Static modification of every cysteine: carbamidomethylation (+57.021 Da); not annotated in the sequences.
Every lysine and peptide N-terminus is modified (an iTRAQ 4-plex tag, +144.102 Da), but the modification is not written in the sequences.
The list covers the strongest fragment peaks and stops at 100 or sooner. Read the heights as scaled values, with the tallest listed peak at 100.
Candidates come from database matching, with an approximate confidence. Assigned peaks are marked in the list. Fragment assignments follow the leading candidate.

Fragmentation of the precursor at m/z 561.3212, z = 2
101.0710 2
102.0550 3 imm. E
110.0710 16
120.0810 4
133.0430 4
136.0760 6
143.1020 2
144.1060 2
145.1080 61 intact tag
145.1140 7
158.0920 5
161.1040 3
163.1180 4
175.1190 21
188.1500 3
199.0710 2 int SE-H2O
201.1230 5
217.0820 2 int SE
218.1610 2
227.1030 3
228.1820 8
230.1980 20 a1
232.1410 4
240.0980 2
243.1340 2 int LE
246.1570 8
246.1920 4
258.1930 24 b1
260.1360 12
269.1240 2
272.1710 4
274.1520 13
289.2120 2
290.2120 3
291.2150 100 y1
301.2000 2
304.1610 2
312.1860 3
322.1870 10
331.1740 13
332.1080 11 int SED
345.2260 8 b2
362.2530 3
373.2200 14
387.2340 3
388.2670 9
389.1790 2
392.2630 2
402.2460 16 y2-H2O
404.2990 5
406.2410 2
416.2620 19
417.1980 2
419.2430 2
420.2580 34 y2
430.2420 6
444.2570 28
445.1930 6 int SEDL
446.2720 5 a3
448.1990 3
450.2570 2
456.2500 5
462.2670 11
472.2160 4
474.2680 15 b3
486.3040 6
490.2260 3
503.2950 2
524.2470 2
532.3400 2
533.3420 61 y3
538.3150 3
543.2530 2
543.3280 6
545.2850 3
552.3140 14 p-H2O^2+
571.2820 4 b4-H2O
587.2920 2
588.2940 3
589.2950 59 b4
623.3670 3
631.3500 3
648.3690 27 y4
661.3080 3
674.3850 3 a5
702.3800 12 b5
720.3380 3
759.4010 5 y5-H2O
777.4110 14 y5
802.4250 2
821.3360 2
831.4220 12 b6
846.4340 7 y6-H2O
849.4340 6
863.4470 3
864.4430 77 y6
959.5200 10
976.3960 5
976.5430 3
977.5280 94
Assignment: LSEDLEK [0.60] or ISEDLEK [0.25]
The I/L forms fit the peaks equally well.
Precursor neutral mass: 1120.628 Da

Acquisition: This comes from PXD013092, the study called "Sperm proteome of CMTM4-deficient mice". The analysed material came from Mus musculus. Experimental condition: material: sperm; itraq mix: Cmtm4 knockout and wild type. Peptides were generated by digestion with trypsin. The mass spectrometer was Q Exactive.